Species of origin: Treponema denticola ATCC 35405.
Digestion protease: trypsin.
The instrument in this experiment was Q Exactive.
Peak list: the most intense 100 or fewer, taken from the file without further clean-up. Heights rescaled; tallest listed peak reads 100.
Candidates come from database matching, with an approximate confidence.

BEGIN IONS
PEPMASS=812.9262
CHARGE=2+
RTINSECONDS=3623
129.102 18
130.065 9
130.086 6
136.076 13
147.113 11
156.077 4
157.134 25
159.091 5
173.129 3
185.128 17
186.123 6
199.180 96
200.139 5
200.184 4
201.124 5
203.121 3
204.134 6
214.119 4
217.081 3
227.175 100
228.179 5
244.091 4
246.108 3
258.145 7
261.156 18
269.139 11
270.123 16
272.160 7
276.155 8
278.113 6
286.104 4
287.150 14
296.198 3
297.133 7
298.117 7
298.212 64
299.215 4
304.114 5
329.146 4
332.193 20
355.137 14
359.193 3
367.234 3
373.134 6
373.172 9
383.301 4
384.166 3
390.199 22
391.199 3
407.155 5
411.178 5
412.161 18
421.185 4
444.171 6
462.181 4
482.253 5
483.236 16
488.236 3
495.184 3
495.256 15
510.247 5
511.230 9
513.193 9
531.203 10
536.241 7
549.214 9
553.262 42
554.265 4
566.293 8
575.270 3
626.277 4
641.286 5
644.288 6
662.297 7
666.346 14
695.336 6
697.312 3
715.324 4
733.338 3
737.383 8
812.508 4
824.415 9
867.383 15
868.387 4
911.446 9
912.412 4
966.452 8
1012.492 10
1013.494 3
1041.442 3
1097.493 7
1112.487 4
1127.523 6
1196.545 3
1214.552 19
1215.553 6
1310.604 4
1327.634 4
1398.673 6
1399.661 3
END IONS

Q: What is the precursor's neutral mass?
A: Taking the proton mass 1.00728 off the m/z and then multiplying by 2 gives 1623.838 Da.

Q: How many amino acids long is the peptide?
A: Residues: 15.

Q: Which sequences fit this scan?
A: IIAISDTSSAIYNEK
Match confidence: 99%

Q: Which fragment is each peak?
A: y1-18 129.102, y1-17 130.086, imm(Y) 136.076, y1 147.113, int IA-28 157.134, int IS-28 173.129, int IA 185.128, a2 199.180, a2 iso1 200.184, int IS 201.124, int DT 217.081, b2 227.175, b2 iso1 228.179, int NE 244.091, int SSA 246.108, y2-18 258.145, int AIS 272.160, y2 276.155, int YN 278.113, int SDT-18 286.104, b3 298.212, b3 iso1 299.215, int SDT 304.114, int SSAI 359.193, y3-17 373.172, y3 390.199, int IYN 391.199, int YNE 407.155, y4 553.262, y4 iso1 554.265, y5 666.346, y6 737.383, y7 824.415, y8 911.446, y9 1012.492, y9 iso1 1013.494, y10 1127.523, y11-18 1196.545, y11 1214.552, y11 iso1 1215.553, y12-17 1310.604, y12 1327.634, y13 1398.673
Further peaks fit a co-eluting peptide: QWGGVMVGDEAYAGGK, 2+, precursor 812.87. Ions: y2 204.134, y3 261.156, y4 332.193, y5 495.256, y6 566.293, y7 695.336, y9 867.383, y10 966.452, y11 1097.493